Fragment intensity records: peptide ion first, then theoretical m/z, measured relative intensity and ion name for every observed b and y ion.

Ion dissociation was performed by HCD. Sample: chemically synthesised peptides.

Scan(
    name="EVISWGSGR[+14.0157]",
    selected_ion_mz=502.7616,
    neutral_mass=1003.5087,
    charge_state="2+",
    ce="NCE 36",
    mz=[776.40,663.32,576.29,390.21,342.20,333.19,246.16,229.12,189.13],
    relInt=[50.00,100.00,43.99,68.99,3.00,7.00,3.00,37.01,13.00],
    label=["y7","y6","y5","y4","b3","y3","y2","b2","y1"]
)

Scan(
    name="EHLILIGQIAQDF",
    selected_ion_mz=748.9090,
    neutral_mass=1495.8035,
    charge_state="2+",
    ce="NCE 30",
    mz=[1088.65,1017.61,904.53,776.47,719.45,606.36,509.31,493.28,480.21,452.77,409.17,380.19,281.11,267.11,166.09],
    relInt=[30.00,38.99,100.00,20.00,87.99,83.98,18.01,58.01,16.00,14.00,32.01,66.02,38.99,25.00,40.99],
    label=["b10","b9","b8","b7","b6","b5","b9++","b4","y4","b8++","y3","b3","y2","b2","y1"]
)

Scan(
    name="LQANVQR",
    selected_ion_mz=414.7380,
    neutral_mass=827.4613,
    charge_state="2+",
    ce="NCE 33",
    mz=[715.38,587.33,516.29,402.25,303.18,242.15,175.12],
    relInt=[23.00,100.00,17.00,7.00,10.00,14.00,31.01],
    label=["y6","y5","y4","y3","y2","b2","y1"]
)

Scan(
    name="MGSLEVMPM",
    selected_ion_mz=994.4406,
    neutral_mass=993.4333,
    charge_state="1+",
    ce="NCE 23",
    mz=[845.39,748.34,617.30,606.26,518.23,477.22,389.19,378.15,247.11],
    relInt=[3.00,100.00,50.98,1.00,10.00,1.00,2.00,11.00,9.00],
    label=["b8","b7","b6","y5","b5","y4","b4","y3","y2"]
)